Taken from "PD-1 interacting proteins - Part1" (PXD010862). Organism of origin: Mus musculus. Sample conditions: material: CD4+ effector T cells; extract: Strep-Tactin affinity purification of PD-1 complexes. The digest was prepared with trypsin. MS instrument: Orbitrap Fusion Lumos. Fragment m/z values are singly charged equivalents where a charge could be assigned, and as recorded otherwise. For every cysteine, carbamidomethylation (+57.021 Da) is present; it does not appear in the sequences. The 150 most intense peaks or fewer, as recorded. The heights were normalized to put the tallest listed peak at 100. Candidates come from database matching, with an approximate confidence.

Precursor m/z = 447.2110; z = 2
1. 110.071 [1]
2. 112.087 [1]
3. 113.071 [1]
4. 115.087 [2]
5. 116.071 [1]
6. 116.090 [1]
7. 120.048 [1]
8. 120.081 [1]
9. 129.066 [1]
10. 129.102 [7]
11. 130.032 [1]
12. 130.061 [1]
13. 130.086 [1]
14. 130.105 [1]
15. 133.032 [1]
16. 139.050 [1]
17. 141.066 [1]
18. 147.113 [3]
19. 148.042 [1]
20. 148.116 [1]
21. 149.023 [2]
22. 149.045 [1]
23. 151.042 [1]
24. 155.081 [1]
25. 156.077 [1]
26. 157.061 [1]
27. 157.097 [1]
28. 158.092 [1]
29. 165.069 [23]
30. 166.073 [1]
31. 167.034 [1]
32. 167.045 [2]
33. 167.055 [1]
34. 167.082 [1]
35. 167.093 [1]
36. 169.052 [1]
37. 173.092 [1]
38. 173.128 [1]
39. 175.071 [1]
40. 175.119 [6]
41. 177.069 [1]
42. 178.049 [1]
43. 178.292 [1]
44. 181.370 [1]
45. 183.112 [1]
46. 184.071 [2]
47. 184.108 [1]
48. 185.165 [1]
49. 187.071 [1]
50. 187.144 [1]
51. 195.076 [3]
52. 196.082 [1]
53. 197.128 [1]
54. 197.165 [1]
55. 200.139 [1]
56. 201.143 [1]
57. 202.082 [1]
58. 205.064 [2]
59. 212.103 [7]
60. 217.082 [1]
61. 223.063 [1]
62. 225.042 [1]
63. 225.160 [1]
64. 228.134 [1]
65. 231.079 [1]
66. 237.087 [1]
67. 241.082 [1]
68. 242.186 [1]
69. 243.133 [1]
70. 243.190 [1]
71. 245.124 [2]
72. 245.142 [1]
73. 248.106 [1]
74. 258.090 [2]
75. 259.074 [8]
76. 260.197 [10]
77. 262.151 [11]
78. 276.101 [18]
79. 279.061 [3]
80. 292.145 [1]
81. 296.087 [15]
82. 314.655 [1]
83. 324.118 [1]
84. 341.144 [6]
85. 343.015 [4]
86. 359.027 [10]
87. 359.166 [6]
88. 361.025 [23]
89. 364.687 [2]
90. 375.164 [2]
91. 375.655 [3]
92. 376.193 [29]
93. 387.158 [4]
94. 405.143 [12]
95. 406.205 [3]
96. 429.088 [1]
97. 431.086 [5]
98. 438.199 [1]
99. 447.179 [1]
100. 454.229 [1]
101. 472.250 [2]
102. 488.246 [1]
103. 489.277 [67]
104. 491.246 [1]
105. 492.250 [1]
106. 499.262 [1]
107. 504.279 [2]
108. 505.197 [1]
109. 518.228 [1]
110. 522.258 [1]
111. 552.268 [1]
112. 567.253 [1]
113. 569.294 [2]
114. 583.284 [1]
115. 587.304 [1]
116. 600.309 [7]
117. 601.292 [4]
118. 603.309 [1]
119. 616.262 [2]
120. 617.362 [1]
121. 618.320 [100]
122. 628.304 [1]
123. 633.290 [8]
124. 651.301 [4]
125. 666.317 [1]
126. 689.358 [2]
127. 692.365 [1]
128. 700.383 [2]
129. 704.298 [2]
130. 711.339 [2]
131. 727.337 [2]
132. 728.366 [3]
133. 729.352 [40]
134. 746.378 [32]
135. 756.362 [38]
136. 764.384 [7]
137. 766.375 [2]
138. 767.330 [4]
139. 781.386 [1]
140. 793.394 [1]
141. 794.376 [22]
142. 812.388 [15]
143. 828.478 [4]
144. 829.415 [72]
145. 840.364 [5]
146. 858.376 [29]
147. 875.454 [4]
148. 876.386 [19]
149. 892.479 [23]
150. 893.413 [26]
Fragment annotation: 175.119 is y_1 +R | 262.151 is y_2 +S | 376.193 is y_3 +N | 489.277 is y_4 +L | 245.142 is y_4++ | 618.320 is y_5 +E | 746.378 is y_6 +Q | 276.101 is b_2 +M[+15.9949]Q | 405.143 is b_3 +E | 518.228 is b_4 +L | 158.092 is y_1-NH3 | 245.124 is y_2-NH3 | 359.166 is y_3-NH3 | 472.250 is y_4-NH3 | 600.309 is y_5-H2O | 601.292 is y_5-NH3 | 728.366 is y_6-H2O | 729.352 is y_6-NH3 | 364.687 is y_6-H2O++ | 212.103 is b_2-CH4SO | 258.090 is b_2-H2O | 259.074 is b_2-NH3 | 341.144 is b_3-CH4SO | 454.229 is b_4-CH4SO | 120.048 is a_1 | 248.106 is a_2 | 893.413 is p | 184.071 is int NS-H2O | 200.139 is int LN-CO | 202.082 is int NS | 228.134 is int LN | 243.133 is int EL | 112.087 is imm. R-NH3 | 201.143 is int LN-CO iso1
Shortlist:
1. M[+15.9949]QELNSR | 0.99
Calculated monoisotopic mass: 892.4073 Da | Backbone bonds with an ion: 6 of 6 | Protein match: Keratin, type I cytoskeletal 9 (KRT9, P35527) | Location: 157-163 | Protein's organism: Homo sapiens | Measured neutral mass: 892.407 Da | Order not shown by the fragments: none